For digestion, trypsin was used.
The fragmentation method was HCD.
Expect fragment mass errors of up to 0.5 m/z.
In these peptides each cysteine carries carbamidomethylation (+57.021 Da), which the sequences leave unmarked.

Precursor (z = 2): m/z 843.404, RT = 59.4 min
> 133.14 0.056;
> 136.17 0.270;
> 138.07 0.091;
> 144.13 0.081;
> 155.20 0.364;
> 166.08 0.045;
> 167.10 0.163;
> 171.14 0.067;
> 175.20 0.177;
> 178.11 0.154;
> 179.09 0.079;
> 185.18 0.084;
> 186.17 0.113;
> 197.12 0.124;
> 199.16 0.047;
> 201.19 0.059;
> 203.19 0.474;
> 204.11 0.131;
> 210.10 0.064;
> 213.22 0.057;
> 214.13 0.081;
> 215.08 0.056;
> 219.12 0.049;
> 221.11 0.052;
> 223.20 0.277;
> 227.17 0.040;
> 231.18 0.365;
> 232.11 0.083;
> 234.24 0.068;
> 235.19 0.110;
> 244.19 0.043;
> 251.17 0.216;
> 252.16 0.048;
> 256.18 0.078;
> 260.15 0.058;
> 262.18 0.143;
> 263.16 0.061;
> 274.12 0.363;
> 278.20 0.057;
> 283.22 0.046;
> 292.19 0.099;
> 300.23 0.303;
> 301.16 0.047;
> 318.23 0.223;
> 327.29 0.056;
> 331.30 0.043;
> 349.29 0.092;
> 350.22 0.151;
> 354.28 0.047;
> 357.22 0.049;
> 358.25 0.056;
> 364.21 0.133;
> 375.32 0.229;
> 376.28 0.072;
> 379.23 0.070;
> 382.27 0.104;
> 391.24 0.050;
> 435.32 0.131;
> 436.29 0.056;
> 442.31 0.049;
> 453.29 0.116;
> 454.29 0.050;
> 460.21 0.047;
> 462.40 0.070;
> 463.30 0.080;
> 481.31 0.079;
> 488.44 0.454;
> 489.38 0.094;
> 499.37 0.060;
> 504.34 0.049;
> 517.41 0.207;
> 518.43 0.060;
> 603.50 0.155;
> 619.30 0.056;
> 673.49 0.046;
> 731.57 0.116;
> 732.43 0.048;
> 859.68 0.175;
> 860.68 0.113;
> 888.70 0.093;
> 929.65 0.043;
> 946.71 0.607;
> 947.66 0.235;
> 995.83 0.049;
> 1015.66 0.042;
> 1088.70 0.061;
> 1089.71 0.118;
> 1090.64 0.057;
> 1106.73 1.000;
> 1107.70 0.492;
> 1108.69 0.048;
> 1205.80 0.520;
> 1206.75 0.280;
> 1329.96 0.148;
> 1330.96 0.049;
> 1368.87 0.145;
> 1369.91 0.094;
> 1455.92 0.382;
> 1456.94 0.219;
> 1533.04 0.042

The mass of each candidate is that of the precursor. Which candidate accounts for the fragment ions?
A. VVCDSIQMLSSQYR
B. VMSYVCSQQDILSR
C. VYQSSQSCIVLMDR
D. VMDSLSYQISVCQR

Answer: B, VMSYVCSQQDILSR. Per candidate, the matched b and y ions number 3 for A, 15 for B, 4 for C and 4 for D.

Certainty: confident, 99%
Ions assigned:
immonium Y	136.17
y1	175.20
a2	203.19
b2-H2O	213.22
b2	231.18
y2-H2O	244.19
y2	262.18
b3-H2O	300.23
b3	318.23
y3-NH3	358.25
y3	375.32
y3 13C	376.28
a4	453.29
b4-H2O	463.30
b4	481.31
y4	488.44
y4 13C	489.38
y5	603.50
y6	731.57
y6 13C	732.43
y7	859.68
y7 13C	860.68
y8-NH3	929.65
y8	946.71
y8 13C	947.66
y9-H2O	1088.70
y9-NH3	1089.71
y9-NH3 13C	1090.64
y9	1106.73
y9 13C	1107.70
y10	1205.80
y10 13C	1206.75
y11	1368.87
y11 13C	1369.91
y12	1455.92
y12 13C	1456.94